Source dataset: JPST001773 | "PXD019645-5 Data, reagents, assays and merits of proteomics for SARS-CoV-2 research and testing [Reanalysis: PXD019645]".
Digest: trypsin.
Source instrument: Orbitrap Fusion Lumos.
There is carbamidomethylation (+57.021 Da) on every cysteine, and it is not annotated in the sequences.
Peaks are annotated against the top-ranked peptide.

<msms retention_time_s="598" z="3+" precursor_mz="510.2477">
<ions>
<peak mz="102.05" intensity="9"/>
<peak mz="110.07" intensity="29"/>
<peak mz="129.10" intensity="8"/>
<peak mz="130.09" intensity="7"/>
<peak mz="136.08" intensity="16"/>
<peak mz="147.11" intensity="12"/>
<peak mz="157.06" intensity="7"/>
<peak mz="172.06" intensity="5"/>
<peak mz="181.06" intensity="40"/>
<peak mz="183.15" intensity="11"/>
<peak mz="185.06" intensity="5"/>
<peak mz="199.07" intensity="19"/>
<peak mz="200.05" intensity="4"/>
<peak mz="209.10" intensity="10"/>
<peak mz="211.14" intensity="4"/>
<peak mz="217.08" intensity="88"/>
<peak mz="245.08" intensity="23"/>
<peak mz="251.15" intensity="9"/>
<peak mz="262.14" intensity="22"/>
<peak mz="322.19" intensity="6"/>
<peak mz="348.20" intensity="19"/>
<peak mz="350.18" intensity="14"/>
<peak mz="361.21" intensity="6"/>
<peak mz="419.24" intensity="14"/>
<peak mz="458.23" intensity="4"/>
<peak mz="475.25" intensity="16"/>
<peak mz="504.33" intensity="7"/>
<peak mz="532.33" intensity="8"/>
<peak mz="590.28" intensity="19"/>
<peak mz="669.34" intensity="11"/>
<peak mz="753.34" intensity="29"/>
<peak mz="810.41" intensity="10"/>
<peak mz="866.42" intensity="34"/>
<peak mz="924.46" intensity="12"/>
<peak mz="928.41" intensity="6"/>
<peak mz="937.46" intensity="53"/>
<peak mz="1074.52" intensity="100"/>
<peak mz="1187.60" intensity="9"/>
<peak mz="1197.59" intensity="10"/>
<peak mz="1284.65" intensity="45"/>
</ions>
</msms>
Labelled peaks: E immonium (102.05); Y immonium (136.08)
Candidate sequences:
* NDYLLGFLSDESR | tentative
Precursor neutral mass: 1527.721 Da